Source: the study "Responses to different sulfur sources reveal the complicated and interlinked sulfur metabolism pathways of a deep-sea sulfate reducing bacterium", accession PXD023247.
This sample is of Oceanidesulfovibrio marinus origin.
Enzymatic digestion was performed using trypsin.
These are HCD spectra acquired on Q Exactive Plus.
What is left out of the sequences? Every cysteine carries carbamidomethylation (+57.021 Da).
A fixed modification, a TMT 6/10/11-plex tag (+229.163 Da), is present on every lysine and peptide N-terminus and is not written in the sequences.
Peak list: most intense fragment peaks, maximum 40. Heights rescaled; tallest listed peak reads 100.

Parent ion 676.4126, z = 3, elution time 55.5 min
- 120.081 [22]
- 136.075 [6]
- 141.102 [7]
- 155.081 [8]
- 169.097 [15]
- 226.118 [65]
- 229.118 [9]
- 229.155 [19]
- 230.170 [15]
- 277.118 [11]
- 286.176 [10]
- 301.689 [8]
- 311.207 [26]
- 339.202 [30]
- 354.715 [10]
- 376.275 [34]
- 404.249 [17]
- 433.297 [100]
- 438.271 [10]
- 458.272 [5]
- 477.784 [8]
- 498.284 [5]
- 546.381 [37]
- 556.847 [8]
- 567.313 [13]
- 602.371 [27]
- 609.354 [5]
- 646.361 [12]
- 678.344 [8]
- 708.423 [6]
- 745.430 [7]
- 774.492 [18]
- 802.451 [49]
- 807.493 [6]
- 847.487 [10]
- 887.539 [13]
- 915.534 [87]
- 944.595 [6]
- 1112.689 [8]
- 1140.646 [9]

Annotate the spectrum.
376.275 is y1 +K, 433.297 is y2 +G, 546.381 is y3 +L, 774.492 is y5 +VE, 944.595 is y7 +GL, 1112.689 is y9 +PA, 556.847 is y9^2, 646.361 is b4, 745.430 is b5 +V, 802.451 is b6 +G, 915.534 is b7 +I, 1140.646 is b10 +PAG, 887.539 is a7, 141.102 is int. PA-CO, 169.097 is int. PA, 226.118 is int. PAG, 229.118 is int. VE, 339.202 is int. GIPA, 438.271 is int. PAGLV, 567.313 is int. PAGLVE, 230.170 is whole tag

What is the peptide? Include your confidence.
LSTDVGIPAGLVELGK
P(correct): 0.99

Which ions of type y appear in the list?
y1, y2, y3, y5, y7 and y9.